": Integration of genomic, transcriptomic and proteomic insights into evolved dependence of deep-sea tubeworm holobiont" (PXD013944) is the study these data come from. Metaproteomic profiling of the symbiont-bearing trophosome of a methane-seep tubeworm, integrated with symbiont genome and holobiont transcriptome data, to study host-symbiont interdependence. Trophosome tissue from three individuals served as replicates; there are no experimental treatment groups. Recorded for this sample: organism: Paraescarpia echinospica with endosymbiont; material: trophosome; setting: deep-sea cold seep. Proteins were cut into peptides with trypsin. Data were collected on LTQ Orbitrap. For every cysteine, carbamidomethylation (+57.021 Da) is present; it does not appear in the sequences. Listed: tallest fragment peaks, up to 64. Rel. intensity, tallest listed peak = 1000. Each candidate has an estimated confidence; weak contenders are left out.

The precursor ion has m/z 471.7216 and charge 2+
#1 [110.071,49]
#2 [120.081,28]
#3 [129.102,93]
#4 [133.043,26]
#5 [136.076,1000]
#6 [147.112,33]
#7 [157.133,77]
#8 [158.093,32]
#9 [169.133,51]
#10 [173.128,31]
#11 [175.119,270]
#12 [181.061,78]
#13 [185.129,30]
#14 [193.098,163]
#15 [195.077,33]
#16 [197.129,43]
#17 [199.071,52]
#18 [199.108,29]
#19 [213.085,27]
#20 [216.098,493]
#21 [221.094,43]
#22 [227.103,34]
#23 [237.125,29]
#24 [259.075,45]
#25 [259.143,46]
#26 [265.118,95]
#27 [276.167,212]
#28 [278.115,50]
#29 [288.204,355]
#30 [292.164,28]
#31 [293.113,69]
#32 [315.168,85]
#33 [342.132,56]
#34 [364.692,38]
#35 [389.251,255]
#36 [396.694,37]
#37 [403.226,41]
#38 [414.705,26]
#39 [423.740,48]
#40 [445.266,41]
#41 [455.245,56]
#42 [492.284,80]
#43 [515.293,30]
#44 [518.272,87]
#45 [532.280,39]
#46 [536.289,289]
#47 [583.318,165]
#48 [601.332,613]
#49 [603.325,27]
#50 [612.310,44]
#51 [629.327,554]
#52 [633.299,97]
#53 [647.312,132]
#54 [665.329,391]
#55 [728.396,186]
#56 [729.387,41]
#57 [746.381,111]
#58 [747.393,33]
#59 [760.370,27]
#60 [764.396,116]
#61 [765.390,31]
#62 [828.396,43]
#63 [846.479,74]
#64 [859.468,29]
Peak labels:
175.12  y(1) +R
276.17  y(2) +T
389.25  y(3) +L
536.29  y(4) +M[Oxidation]
665.33  y(5) +E
828.40  y(6) +Y
414.71  y(6)²⁺
278.12  b(3) +GGY
158.09  y(1)-NH3
259.14  y(2)-NH3
518.27  y(4)-H2O
601.33  y(5)-CH4SO
647.31  y(5)-H2O
764.40  y(6)-CH4SO
136.08  immonium Y
First choice: GGYEM[Oxidation]LTR
Chance of being right: 0.99
Could also be: none
Modifications: oxidation on M5
Chemical formula: C39H63N11O14S
Theoretical neutral mass: 941.4277 Da
Intensity explained: 47%
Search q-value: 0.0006
Neutral mass: 941.429 Da